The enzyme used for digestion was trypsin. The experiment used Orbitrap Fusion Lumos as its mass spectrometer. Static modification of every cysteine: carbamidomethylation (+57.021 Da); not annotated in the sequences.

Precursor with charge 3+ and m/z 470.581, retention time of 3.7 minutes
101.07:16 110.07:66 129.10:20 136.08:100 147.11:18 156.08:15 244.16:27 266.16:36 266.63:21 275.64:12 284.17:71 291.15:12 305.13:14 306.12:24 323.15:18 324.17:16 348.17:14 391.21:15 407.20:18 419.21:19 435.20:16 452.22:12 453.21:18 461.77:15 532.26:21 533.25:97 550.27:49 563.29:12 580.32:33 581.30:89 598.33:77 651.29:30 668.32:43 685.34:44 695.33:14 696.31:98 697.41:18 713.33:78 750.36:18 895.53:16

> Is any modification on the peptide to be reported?
None to report.

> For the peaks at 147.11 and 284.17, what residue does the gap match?
For a gap of 137.06, the match is histidine (H), with residue mass 137.06.

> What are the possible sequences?
QGHINYVQSVHK, confident, 99%

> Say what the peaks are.
136.08 = imm(Y), 696.31 = b6-NH3, 533.25 = b5-NH3, 581.30 = y5-NH3, 713.33 = b6, 598.33 = y5, 284.17 = y2, 110.07 = imm(H), 550.27 = b5, 685.34 = a6, 266.16 = y2-H2O, 580.32 = y5-H2O, 306.12 = b3-NH3, 532.26 = b5-H2O, 266.63 = b5-H2O++, 129.10 = y1-H2O, 419.21 = b4-NH3, 323.15 = b3, 697.41 = y6, 147.11 = y1, 101.07 = a1, 324.17 = int. SVH, 305.13 = b3-H2O, 348.17 = b6-H2O++, 695.33 = b6-H2O, 291.15 = y5-NH3++, 275.64 = b5++